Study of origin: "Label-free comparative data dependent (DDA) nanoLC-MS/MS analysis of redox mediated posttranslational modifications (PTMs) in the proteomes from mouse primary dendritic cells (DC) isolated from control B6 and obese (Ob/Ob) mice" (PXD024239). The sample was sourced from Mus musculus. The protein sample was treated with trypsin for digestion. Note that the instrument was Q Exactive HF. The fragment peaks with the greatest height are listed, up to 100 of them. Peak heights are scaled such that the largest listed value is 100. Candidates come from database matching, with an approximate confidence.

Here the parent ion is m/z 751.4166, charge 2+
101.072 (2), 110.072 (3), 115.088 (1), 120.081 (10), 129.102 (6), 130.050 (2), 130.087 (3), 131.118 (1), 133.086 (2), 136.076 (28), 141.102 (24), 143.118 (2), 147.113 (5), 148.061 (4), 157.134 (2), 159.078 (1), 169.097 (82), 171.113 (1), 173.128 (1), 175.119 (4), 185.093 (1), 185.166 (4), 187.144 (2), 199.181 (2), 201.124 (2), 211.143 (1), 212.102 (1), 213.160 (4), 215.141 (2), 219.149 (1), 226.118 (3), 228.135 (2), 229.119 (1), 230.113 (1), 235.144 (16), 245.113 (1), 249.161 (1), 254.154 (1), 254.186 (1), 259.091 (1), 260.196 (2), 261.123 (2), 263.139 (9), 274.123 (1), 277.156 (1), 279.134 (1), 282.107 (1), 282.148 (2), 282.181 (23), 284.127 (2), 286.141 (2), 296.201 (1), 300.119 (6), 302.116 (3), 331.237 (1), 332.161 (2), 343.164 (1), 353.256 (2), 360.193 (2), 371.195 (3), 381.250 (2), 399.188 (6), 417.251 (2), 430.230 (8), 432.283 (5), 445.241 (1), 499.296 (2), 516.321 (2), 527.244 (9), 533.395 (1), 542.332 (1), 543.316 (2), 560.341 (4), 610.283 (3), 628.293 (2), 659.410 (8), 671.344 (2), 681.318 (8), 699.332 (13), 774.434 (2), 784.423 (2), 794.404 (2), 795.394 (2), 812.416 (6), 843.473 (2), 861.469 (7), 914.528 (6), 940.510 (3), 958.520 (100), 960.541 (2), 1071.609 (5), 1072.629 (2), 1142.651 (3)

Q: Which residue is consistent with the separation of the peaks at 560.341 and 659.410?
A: It works out to 99.069, which fits valine (V) (residue mass 99.068).

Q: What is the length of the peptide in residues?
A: 14 residues long.

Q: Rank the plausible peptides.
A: VYPALPSDVQTAIK
Confidence: 99%

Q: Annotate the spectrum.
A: 101.072 (imm Q), 129.102 (y1-H2O), 130.087 (y1-NH3), 136.076 (imm Y), 147.113 (y1), 235.144 (a2), 260.196 (y2), 263.139 (b2), 282.107 (internal PSD-H2O), 282.181 (internal PAL), 300.119 (internal PSD), 331.237 (y3), 332.161 (internal YPA), 343.164 (internal DVQ), 360.193 (b3), 399.188 (internal PSDV), 432.283 (y4), 527.244 (internal PSDVQ), 542.332 (y5-H2O), 543.316 (y5-NH3), 560.341 (y5), 628.293 (internal PSDVQT), 659.410 (y6), 774.434 (y7), 861.469 (y8), 940.510 (y9-H2O), 958.520 (y9), 1071.609 (y10), 1142.651 (y11)